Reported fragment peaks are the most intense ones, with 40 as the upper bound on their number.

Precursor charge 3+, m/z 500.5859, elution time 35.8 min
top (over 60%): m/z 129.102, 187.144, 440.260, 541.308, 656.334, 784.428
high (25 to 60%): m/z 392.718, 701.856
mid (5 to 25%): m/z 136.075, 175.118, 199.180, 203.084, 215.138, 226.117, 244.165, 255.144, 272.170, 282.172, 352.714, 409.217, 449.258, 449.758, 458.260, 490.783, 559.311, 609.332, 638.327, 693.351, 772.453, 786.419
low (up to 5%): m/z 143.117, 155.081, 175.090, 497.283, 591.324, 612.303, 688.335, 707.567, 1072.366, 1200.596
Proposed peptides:
1) PSGMETLKN(deam)TPAPR (confidence 99%)
PTMs: deamidation on N9; Error: -6.1 ppm; Intensity explained: 68%; Bonds covered: 8 of 13; Taxon: Homo sapiens
Annotated peaks: 175.118 (y1+) | 272.170 (y2+) | 440.260 (y4+) | 541.308 (y5+) | 656.334 (y6+) | 784.428 (y7+) | 392.718 (y7++) | 449.258 (y8++) | 701.856 (y13++) | 255.144 (y2-NH3+) | 638.327 (y6-H2O+) | 490.783 (y9-H2O++) | 187.144 (internal TL-CO) | 215.138 (internal TL) | 458.260 (internal TLKN(deam))

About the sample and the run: This one is from Homo sapiens. Fragmented by HCD.